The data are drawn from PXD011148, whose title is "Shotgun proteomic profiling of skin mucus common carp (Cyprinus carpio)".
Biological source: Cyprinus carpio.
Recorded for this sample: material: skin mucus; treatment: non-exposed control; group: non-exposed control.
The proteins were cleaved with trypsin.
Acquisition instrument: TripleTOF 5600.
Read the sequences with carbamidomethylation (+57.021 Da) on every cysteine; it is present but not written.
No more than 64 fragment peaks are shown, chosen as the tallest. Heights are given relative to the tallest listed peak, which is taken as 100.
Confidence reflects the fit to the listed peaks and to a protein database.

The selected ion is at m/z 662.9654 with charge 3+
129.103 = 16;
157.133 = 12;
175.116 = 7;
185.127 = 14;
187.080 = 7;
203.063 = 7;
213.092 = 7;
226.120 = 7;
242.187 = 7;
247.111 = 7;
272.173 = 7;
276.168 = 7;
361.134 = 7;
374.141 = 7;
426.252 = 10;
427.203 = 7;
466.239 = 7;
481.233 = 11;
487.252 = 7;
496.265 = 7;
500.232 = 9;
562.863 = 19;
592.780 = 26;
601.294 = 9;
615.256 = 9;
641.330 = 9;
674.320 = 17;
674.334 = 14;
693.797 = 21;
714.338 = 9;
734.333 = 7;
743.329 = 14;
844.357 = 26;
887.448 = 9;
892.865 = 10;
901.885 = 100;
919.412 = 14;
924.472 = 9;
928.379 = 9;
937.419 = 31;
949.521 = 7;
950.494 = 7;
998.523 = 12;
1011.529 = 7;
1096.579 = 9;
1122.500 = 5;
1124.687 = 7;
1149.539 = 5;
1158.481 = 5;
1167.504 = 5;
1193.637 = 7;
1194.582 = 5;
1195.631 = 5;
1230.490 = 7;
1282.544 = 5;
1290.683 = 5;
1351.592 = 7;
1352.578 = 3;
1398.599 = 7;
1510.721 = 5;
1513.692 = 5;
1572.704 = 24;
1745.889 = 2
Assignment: LADDSVSDTFFDNRNDR - confident
Theoretical neutral mass: 1985.8715 Da | Mass error: +1.4 ppm | Neutral mass: 1985.874 Da | Residues whose order the peaks leave open: S7-D8, T9-D12, N13-D16
What each peak is: 157.133 (a2), 175.116 (y1), 185.127 (b2), 592.780 (y9(2+)), 601.294 (b6), 674.334 (y5), 693.797 (y11(2+)), 734.333 (y12-H2O(2+)), 743.329 (y12(2+)), 844.357 (y14(2+)), 892.865 (y15-H2O(2+)), 901.885 (y15(2+)), 919.412 (y7-NH3), 928.379 (y16-H2O(2+)), 937.419 (y16(2+)), 1167.504 (y9-NH3), 1282.544 (y10-NH3), 1572.704 (y13)